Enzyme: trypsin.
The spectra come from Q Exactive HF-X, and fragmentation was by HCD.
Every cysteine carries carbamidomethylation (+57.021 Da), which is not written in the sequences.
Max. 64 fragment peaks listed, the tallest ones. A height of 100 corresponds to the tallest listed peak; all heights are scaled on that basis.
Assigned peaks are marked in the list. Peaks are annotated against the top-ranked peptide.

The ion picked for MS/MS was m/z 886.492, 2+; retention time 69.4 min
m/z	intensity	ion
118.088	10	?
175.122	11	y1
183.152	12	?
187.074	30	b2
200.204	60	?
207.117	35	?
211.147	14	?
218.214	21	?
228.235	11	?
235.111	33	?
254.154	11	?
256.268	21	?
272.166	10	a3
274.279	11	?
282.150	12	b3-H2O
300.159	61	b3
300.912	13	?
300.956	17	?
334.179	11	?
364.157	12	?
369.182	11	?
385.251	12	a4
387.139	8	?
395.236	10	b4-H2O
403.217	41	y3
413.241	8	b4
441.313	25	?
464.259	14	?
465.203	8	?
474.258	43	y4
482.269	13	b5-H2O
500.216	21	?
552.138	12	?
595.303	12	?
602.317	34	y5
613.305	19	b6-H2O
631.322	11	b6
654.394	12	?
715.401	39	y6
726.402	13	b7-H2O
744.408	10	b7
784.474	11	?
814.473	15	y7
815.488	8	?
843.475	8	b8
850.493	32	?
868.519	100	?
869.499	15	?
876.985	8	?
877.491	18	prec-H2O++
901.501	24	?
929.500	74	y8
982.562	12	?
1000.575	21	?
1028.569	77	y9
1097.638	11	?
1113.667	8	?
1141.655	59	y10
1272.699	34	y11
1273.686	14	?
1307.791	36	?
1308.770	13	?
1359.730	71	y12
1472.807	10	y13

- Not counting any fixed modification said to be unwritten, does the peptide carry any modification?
  Yes, it bears formylation on S9.

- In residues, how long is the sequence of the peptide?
  Number of residues: 16.

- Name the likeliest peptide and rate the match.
  EGLLSMLVS[Formyl]VLQAPMR
How sure: 0.90

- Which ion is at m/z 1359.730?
  The ion y12 accounts for m/z 1359.730: the last 12 residues (SMLVSVLQAPMR), charge 1+.

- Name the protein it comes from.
  Large ribosomal subunit protein uL10 (rplJ, A0A1D2L463, Brochothrix thermosphacta), residues 135 to 150.

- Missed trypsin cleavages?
  None present.